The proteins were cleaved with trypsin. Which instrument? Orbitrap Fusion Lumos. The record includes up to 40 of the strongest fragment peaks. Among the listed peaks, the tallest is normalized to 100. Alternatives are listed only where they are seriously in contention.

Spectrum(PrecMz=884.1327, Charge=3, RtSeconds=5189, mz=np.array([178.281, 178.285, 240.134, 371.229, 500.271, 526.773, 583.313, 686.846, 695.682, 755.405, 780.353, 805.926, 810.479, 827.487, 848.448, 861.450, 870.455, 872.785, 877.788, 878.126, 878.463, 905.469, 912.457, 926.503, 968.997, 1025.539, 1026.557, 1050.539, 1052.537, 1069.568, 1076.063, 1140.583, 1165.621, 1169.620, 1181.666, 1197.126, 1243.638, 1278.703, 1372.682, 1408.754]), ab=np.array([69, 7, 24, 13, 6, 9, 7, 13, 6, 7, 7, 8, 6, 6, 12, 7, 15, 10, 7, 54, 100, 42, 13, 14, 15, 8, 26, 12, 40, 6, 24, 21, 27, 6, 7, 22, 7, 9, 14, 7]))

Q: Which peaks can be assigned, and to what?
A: {"848.45": "y7+", "905.47": "y8+ +G", "1052.54": "y9+ +F", "526.77": "y9++", "1165.62": "y10+ +L", "583.31": "y10++", "1278.70": "y11+ +L", "912.46": "y16++", "969.00": "y17++ +L", "1025.54": "y18++ +L", "1076.06": "y19++ +T", "1140.58": "y20++ +E", "1197.13": "y21++ +L", "371.23": "b3+ +EKL", "500.27": "b4+ +E", "827.49": "b7+ +TLL", "1243.64": "b11+", "1372.68": "b12+ +E", "686.85": "b12++", "240.13": "b2-H2O+", "878.13": "p-H2O+++", "878.46": "p-NH3+++"}

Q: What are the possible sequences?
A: EKLETLLSEEAELLFGSESELRK
Estimated probability: 0.99

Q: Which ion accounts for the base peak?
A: The identity of the m/z 878.463 peak is p-NH3+++: the whole peptide after loss of ammonia.

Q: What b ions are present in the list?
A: b3, b4, b7, b11 and b12.

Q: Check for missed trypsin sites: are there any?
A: 2, after K2 and R22.

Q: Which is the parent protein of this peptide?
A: Uncharacterized protein YxkF (yxkF, P94359), residues 214 to 236.